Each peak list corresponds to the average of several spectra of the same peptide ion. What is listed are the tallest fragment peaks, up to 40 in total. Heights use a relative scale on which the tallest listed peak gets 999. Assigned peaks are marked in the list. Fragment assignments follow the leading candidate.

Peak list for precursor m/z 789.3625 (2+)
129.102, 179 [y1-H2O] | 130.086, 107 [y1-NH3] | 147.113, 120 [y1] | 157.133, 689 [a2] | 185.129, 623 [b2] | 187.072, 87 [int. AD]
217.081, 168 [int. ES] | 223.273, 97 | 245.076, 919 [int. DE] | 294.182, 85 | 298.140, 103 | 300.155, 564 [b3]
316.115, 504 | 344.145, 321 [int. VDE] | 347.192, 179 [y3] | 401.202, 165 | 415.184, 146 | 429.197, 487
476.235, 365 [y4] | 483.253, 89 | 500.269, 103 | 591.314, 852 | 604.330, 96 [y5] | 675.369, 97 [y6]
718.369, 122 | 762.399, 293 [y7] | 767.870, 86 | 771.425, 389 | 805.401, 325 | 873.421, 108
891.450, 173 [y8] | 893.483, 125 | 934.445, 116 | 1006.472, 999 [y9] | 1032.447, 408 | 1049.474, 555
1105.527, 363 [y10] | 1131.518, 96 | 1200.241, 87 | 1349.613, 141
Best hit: LADE(co2)VDESAKEAEK (very strong)
Modified residues: carboxylation on E4
Theoretical neutral mass: 1576.7104 Da
Intensity explained: 55%
Protein: Chaperone protein HtpG (htpG, P0A6Z3)

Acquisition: This sample is of Escherichia coli origin. Which fragmentation method? HCD.